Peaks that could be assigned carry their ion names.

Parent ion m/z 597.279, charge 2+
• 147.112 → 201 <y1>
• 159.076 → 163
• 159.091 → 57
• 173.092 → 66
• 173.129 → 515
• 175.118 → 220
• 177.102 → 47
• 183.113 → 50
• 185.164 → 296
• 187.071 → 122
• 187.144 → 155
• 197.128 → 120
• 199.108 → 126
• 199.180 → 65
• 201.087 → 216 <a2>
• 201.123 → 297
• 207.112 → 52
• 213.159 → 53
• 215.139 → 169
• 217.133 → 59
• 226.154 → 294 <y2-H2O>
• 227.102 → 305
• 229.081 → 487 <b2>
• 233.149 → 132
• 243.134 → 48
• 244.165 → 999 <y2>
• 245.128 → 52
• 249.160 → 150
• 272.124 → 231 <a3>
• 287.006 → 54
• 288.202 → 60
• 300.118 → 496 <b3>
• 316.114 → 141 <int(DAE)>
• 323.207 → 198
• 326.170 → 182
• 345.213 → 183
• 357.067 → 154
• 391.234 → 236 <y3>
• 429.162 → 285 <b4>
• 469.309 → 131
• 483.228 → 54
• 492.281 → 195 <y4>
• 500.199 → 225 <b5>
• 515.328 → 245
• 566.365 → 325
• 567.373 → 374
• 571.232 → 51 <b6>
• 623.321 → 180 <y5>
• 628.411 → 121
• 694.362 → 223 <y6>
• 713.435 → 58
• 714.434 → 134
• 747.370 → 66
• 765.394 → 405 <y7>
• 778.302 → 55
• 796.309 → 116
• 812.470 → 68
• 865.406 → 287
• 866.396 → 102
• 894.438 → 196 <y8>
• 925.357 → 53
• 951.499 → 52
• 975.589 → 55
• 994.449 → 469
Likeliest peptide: (ac)-ADAEAAMTFPK (near certain)
Mods: acetylation on the N-terminus | Chemical formula: C52H80N12O18S | Share of listed intensity explained: 42% | Source protein: H/ACA ribonucleoprotein complex subunit DKC1 (Dkc1, P40615) | Protein positions: 2-12

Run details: The biological material was derived from Rattus norvegicus. Sample conditions: material: beta cell line (insulinoma cells); extract: anti-FLAG co-immunoprecipitate, on-bead tryptic digest. The peptides result from digestion with trypsin. Instrument = Q Exactive; fragmentation = HCD.